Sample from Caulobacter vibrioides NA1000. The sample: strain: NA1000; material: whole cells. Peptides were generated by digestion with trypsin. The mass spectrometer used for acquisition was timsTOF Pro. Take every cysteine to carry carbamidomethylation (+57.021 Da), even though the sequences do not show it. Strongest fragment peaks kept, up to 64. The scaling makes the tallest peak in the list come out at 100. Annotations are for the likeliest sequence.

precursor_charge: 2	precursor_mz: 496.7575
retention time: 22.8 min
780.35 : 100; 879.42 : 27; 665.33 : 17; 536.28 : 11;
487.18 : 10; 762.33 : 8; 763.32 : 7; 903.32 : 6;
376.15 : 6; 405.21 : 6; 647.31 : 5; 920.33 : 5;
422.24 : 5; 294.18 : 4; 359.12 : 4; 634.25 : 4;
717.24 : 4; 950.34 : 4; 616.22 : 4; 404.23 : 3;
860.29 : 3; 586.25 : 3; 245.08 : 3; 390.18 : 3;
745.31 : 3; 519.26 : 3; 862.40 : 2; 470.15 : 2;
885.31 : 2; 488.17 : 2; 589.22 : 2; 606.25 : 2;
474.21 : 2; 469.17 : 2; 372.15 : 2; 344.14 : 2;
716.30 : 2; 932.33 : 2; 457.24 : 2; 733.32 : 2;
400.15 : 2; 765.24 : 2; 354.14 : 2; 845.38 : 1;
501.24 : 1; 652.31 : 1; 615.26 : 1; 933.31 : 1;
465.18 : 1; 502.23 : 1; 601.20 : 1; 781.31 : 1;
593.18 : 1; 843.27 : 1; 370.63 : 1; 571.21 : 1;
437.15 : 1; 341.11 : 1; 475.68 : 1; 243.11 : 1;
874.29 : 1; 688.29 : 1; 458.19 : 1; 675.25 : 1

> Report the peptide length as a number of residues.
Residues: 8.

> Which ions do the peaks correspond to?
int(NQ) 243.11 | int(DE) 245.08 | y2 294.18 | int(DEN-H2O) 341.11 | int(VDE) 344.14 | int(ENQ-H2O) 354.14 | int(DEN) 359.12 | int(ENQ) 372.15 | int(NQF) 390.18 | y3-H2O 404.23 | y3-NH3 405.21 | y3 422.24 | int(VDEN) 458.19 | int(DENQ) 487.18 | y4-NH3 519.26 | y4 536.28 | y5-H2O 647.31 | y5 665.33 | y6-NH3 763.32 | y6 780.35 | y7-NH3 862.40 | y7 879.42

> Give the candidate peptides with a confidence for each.
LVDENQFK
Confidence: 99%
Also possible: n/a

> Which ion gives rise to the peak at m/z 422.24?
The ion at m/z 422.24 is y3, corresponding to the last 3 residues (QFK), charge 1+.

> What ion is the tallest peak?
That's y6 at m/z 780.35, in other words the last 6 residues (DENQFK), charge 1+.

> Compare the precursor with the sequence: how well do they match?
m/z calculated: 496.7560. Resulting error: +3.0 ppm.